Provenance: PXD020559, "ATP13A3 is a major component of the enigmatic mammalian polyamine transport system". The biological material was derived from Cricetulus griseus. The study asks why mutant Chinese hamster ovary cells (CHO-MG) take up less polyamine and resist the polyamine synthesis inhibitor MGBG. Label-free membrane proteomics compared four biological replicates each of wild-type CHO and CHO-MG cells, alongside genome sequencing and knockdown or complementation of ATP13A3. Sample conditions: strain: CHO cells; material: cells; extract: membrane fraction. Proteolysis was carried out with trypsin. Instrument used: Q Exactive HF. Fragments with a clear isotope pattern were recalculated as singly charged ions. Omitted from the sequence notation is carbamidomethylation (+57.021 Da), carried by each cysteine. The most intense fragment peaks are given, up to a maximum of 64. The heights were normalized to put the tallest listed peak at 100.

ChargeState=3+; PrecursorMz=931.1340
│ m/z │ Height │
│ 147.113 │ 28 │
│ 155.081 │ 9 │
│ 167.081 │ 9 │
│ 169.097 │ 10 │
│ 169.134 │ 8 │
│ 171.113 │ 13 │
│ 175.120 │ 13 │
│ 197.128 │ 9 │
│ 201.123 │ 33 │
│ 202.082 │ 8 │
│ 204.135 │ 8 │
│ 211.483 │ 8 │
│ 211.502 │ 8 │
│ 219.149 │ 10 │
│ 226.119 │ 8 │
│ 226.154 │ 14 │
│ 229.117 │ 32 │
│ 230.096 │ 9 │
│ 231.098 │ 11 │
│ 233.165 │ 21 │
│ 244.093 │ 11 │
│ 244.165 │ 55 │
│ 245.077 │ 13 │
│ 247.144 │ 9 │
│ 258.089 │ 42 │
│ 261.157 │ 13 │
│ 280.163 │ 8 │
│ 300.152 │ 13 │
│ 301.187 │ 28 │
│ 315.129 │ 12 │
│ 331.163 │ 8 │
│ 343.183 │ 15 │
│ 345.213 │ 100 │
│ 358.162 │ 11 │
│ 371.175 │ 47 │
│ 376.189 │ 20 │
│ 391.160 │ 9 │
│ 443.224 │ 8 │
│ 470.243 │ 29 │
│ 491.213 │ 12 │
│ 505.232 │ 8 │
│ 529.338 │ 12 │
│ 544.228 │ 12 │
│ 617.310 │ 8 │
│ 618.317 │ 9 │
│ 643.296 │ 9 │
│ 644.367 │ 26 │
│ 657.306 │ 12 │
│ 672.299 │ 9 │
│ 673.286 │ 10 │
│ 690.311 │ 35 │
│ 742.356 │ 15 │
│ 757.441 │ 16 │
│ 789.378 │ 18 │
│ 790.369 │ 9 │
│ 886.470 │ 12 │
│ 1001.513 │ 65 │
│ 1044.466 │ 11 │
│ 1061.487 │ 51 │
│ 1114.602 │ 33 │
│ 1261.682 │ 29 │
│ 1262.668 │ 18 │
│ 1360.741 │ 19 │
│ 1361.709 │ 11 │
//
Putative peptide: DLFDQAVSNAPCIVFIDEIDAITPK
Assignment confidence: very strong
Molecular formula: C125H195N29O41S; Calculated mass: 2790.3786 Da; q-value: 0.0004; Protein: Nuclear valosin-containing protein-like (Nvl, A0A8C2LNT3); Protein positions: 347-371; Neutral mass: 2790.380 Da
Peak annotations: 147.11 (y1), 169.10 (int AP), 171.11 (int AV), 201.12 (a2), 202.08 (int SN), 219.15 (int VF-28), 226.15 (y2-18), 229.12 (b2), 230.10 (int PC-28), 244.09 (int DQ), 244.17 (y2), 245.08 (int DE), 247.14 (int VF), 258.09 (int PC), 315.13 (int DQA), 345.21 (y3), 358.16 (int IDE), 371.18 (int PCI), 376.19 (b3), 391.16 (int FDQ), 470.24 (int PCIV), 491.21 (b4), 505.23 (int FIDE), 529.34 (y5), 617.31 (int PCIVF), 644.37 (y6), 672.30 (b6-18), 673.29 (b6-17), 690.31 (b6), 757.44 (y7), 789.38 (b7), 1001.51 (y9), 1044.47 (b10-17), 1061.49 (b10), 1114.60 (y10), 1261.68 (y11), 1360.74 (y12)